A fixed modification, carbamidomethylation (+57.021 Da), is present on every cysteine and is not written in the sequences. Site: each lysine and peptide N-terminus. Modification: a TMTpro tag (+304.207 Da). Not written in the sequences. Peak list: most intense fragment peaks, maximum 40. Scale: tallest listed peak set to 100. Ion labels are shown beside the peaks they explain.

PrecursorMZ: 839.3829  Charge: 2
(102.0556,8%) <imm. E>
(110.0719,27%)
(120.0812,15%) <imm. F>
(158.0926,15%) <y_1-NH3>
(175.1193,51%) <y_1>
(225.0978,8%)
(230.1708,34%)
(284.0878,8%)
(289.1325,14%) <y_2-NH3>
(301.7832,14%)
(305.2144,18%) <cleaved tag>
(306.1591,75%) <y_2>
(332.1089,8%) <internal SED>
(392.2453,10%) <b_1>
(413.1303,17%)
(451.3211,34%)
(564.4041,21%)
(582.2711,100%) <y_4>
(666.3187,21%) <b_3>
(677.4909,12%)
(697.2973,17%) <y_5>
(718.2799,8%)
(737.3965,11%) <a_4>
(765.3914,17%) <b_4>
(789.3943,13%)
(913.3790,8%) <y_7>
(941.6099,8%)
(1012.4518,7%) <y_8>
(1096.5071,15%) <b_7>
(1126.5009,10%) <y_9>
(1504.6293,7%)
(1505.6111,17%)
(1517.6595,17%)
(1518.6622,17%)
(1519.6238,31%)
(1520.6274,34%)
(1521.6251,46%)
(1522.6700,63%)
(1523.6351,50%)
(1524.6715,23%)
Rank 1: SCNVSEDFEMR, 0.99
Mods: only the fixed ones | Formula: C62[13C]7H109N17[15N]2O25S2 | Share of listed intensity explained: 45% | Bond coverage: 8 of 10 | Neutral mass: 1676.751 Da

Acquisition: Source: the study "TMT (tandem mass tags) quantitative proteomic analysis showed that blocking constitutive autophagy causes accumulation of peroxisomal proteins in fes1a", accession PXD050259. This one is from Arabidopsis thaliana. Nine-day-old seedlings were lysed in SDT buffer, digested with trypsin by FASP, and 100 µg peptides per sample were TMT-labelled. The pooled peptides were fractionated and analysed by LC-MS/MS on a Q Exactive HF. Sample conditions: material: seedlings; medium: MS solid medium. Protease for the digest: trypsin. MS instrument: Q Exactive HF | fragmentation: HCD.